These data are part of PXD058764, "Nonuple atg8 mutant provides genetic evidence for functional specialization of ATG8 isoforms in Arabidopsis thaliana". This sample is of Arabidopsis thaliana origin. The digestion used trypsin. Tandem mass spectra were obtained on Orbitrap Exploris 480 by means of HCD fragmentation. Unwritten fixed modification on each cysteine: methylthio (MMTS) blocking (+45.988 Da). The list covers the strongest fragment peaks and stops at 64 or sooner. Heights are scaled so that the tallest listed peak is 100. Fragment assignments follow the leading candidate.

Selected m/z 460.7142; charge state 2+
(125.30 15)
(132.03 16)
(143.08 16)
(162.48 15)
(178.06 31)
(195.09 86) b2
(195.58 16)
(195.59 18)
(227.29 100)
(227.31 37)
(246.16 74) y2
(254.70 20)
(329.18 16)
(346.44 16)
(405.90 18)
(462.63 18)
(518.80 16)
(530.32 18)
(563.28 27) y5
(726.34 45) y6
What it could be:
1) GHYTTDAR, probability 90%
PTMs: none
Monoisotopic mass: 919.4148 Da
Precursor mass error: -1.0 ppm
Share of listed intensity explained: 38%
Observed mass: 919.414 Da
Stretches of unproven order: G1-H2, T4-D6, A7-R8